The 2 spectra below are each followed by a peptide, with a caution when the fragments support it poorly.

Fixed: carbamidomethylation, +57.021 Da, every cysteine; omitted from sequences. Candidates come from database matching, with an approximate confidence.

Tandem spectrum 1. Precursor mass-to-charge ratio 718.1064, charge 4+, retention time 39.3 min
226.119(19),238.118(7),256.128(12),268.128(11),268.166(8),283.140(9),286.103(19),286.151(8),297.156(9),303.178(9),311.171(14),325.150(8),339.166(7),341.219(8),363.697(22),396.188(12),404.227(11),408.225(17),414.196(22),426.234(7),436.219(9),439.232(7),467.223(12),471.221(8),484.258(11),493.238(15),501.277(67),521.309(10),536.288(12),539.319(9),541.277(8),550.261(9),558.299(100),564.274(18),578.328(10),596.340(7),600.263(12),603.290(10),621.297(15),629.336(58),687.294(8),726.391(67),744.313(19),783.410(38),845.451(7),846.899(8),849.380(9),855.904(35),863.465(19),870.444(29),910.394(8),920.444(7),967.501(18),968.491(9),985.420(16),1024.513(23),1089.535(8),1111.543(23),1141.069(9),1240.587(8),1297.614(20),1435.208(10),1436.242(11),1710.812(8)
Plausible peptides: {"GLTGPIGPP(ox)GPAGAP(ox)GDKGESGPSGPAGPTGAR": "likely, 70%", "other": "long shot, 30%"}
Observed mass: 2868.396 Da
Fragment assignments: 303.178 y3+; 404.227 y4+; 501.277 y5+; 558.299 y6+; 629.336 y7+; 726.391 y8+; 363.697 y8++; 783.410 y9+; 870.444 y10+; 967.501 y11+; 1024.513 y12+; 1111.543 y13+; 1240.587 y14+; 1297.614 y15+; 1710.812 y19+; 855.904 y19++; 426.234 b5+; 539.319 b6+; 596.340 b7+; 863.465 b10+; 286.151 y3-NH3+; 541.277 y6-NH3+; 846.899 y19-H2O++; 311.171 b4-H2O+; 408.225 b5-H2O+; 521.309 b6-H2O+; 578.328 b7-H2O+; 845.451 b10-H2O+; 1435.208 prec++; 226.119 GPA internal; 238.118 TGP-H2O internal; 256.128 TGP internal; 268.128 GPP(ox) internal; 268.166 GPI internal; 283.140 GPAG internal; 286.103 P(ox)GD internal; 297.156 PAGA internal; 325.150 GPP(ox)G internal; 339.166 P(ox)GPA internal; 396.188 P(ox)GPAG internal; 414.196 P(ox)GDK internal; 436.219 PP(ox)GPA internal; 467.223 P(ox)GPAGA internal; 471.221 P(ox)GDKG internal; 493.238 PP(ox)GPAG internal; 600.263 P(ox)GDKGE internal; 968.491 y11+ iso1

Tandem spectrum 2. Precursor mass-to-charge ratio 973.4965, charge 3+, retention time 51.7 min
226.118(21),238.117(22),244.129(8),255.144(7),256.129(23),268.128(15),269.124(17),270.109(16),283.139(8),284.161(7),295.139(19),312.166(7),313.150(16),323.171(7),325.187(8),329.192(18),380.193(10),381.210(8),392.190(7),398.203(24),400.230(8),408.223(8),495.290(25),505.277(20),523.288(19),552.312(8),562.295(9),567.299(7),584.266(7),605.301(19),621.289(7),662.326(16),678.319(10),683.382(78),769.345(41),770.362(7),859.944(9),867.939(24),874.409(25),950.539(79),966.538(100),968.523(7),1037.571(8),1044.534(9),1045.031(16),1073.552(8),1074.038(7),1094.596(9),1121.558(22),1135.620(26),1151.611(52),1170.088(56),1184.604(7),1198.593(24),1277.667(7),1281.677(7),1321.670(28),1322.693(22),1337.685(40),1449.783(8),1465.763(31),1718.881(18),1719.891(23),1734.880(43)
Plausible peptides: {"GPTGPIGPPGPAGQPGDKGEGGAP(ox)GLP(ox)GIAGPR": "likely, 70%", "other": "long shot, 30%"}
Observed mass: 2917.468 Da
Fragment assignments: 329.192 y3+; 400.230 y4+; 683.382 y7+; 966.538 y10+; 1037.571 y11+; 1094.596 y12+; 1151.611 y13+; 1337.685 y15+; 1465.763 y16+; 1734.880 y19+; 867.939 y19++; 1044.534 y23++; 1121.558 y25++; 1170.088 y26++; 1198.593 y27++; 256.129 b3+; 313.150 b4+; 523.288 b6+; 1184.604 b14+; 1281.677 b15+; 255.144 y2-NH3+; 312.166 y3-NH3+; 238.117 b3-H2O+; 295.139 b4-H2O+; 392.190 b5-H2O+; 505.277 b6-H2O+; 562.295 b7-H2O+; 1321.670 b16-NH3+; 495.290 a6+; 226.118 QP internal; 244.129 DK internal; 270.109 PGD internal; 283.139 GQP internal; 284.161 P(ox)GL internal; 323.171 PGPA internal; 325.187 GPIG internal; 380.193 PGPAG internal; 398.203 PGDK internal; 584.266 PGDKGE internal; 1045.031 y23++ iso1; 1322.693 b16-NH3+ iso1

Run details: The analysed material came from Homo sapiens. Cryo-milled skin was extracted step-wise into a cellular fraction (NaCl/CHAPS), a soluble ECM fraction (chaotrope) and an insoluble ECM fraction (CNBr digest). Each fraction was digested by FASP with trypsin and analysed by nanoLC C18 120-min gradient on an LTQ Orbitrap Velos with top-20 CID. Cleaved with trypsin. Tandem mass spectra were obtained on LTQ Orbitrap Velos by means of HCD fragmentation.